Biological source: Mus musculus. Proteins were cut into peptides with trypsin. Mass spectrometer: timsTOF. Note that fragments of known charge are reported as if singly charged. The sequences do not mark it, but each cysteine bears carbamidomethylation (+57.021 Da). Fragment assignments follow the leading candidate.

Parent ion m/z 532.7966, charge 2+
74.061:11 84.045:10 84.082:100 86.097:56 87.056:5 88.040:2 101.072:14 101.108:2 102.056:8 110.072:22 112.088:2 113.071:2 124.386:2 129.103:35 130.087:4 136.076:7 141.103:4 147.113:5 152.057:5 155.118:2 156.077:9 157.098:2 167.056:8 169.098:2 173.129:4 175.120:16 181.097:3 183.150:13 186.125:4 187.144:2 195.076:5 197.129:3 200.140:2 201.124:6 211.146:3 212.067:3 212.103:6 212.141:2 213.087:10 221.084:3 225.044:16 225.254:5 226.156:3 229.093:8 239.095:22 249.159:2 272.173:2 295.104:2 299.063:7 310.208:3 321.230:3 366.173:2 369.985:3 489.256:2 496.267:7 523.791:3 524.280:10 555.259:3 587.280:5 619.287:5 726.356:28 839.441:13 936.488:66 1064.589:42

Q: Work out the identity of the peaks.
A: 175.120 = y1, 272.173 = y2, 496.267 = y4, 726.356 = y6, 839.441 = y7, 936.488 = y8, 226.156 = b2, 321.230 = b3-H2O, 101.108 = a1, 523.791 = parent-H2O²⁺, 524.280 = parent-NH3²⁺, 1064.589 = parent, 74.061 = T immonium, 84.045 = E-H2O immonium, 84.082 = K-NH3 immonium, 86.097 = L/I immonium, 102.056 = E immonium, 110.072 = H immonium, 112.088 = R-NH3 immonium

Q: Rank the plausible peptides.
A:
#1 KPITEHSPR, 99%

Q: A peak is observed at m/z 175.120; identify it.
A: What appears at m/z 175.120 is y1, namely the last residue (R), charge 1+.

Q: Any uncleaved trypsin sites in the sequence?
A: It has none.

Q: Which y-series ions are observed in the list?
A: y1, y2, y4, y6, y7 and y8.